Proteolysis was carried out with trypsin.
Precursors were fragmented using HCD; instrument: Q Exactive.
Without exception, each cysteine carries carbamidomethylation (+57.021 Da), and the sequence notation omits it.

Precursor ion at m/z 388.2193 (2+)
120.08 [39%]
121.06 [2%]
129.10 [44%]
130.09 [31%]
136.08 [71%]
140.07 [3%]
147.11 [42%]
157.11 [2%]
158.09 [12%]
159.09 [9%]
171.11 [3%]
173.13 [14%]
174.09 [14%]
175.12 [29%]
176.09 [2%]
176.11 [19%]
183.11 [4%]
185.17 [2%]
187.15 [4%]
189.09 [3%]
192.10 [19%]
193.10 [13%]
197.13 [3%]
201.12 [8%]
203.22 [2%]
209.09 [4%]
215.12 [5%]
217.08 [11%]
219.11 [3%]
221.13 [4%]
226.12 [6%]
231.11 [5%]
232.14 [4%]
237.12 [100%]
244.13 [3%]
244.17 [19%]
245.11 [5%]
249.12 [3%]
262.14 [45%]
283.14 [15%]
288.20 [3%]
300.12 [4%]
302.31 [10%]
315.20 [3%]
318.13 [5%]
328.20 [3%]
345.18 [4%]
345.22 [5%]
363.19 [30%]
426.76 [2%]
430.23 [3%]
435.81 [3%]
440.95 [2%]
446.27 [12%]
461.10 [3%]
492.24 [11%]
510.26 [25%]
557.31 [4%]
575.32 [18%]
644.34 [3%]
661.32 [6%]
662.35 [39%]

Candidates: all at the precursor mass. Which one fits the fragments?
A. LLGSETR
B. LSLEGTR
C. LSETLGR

LSETLGR, listed as C. b and y ion matches: 3 for A, 4 for B and 7 for C.

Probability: 99%
Fragment annotation: 175.12 is y1; 232.14 is y2; 345.22 is y3; 446.27 is y4; 575.32 is y5; 662.35 is y6; 201.12 is b2; 157.11 is y1-18; 158.09 is y1-17; 215.12 is y2-17; 328.20 is y3-17; 557.31 is y5-18; 644.34 is y6-18; 183.11 is b2-18; 173.13 is a2